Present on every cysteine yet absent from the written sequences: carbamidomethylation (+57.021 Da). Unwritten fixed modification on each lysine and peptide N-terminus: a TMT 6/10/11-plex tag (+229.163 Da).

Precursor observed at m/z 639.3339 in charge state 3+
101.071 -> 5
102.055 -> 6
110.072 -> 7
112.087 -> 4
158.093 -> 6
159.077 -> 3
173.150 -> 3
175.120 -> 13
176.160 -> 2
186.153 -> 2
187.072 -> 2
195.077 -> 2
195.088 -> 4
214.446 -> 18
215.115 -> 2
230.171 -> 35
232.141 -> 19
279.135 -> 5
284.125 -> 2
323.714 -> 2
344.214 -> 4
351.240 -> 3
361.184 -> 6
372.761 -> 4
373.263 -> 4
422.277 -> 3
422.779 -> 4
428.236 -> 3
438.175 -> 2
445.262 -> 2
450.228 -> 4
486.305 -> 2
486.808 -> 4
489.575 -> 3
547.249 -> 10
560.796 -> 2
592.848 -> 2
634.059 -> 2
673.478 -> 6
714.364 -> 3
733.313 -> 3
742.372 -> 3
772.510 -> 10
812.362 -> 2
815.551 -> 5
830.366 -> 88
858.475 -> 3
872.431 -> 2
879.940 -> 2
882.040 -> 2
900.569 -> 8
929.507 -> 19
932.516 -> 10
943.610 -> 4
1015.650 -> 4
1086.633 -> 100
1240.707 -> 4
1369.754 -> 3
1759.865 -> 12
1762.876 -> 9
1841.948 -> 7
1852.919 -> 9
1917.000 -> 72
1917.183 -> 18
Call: NKAAGADPGEGEEGR (0.99)
Mods: only the fixed ones
Formula: C73[13C]8H132N22[15N]2O29
Theoretical neutral mass: 1914.9801 Da
Bond coverage: 13 of 14
Precursor neutral mass: 1914.980 Da
Order taken from the database: G11-E12
Fragment annotation: 1086.63 is b7, 830.37 is y8, 230.17 is tag ion, 232.14 is y2, 175.12 is y1, 547.25 is y5, 772.51 is b3, 900.57 is b5, 158.09 is y1-NH3, 102.06 is immonium E, 361.18 is y3, 673.48 is a2, 112.09 is immonium R-NH3, 344.21 is b1, 1240.71 is b9, 1369.75 is b10, 733.31 is y7, 351.24 is b2^2+, 159.08 is AD-CO internal, 422.28 is b4^2+, 187.07 is AD internal, 215.12 is y2-NH3, 812.36 is y8-H2O, 284.13 is ADP internal, 486.31 is b6^2+

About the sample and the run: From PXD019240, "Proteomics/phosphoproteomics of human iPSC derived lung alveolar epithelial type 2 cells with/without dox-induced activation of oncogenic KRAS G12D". Source species: Homo sapiens. The sample: strain: iPSC line with NKX2-1 GFP and SFTPC tdTomato reporters; material: iPSC-derived alveolar epithelial type 2 cells; genotype: doxycycline-inducible KRAS G12D in AAVS1; extract: whole proteome; tmt mix: doxycycline vs vehicle. Protease for the digest: trypsin. The peptides were measured on Q Exactive HF-X. The peak lists were processed by MaxQuant, which moves fragments of known charge to their 1+ m/z.